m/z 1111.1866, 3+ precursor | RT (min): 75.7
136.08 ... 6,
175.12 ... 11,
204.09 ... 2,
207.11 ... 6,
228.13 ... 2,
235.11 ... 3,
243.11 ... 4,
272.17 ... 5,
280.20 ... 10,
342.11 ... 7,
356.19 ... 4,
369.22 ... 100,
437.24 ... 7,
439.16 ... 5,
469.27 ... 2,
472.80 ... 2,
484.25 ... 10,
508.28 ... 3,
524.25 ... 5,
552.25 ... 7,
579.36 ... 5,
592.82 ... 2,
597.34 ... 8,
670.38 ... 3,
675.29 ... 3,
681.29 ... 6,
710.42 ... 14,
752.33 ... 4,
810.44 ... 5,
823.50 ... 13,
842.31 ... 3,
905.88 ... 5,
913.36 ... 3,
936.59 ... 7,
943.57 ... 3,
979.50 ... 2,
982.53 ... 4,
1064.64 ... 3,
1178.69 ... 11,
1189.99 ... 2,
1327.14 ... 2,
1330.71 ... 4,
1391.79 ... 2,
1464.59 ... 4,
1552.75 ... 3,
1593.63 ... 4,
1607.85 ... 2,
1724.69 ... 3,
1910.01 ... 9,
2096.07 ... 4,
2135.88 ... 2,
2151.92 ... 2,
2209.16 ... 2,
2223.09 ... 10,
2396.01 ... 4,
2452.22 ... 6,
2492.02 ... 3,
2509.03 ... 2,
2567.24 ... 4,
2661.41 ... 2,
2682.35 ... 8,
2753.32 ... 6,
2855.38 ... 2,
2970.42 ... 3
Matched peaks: y1 +R at 175.12, y2 +P at 272.17, y3 +P at 369.22, y4 +D at 484.25, y5 +L at 597.34, y6 +L at 710.42, y7 +L at 823.50, y8 +L at 936.59, y9 +Q at 1064.64, y10 +N at 1178.69, y12 +NV at 1391.79, b3 +C[+39.9949]TP at 342.11, b4 +P at 439.16, b5 +I at 552.25, b6 +E at 681.29, b7 +A at 752.33, b13 at 1464.59, b14 +E at 1593.63, b15 +M at 1724.69, b16++ +T at 913.36, b22 at 2509.03, b22-NH3 at 2492.02, a5 at 524.25, internal NQ at 243.11, internal NQL at 356.19, internal PPIE at 437.24, internal NQLL at 469.27, internal PPIEA at 508.28
Suggested sequence: C[+39.9949]TPPIEASQC[+57.0215]HEAEMTDNVNQLLLLDPPR
Est. probability: 70%
Alternative assignments: other (30%)

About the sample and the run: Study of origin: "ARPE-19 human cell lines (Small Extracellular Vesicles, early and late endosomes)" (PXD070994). The specimen is from Homo sapiens. The sample: strain: ARPE-19; material: late endosomes; genotype: wild type. The proteins underwent trypsin digestion. Data were collected on Q Exactive HF.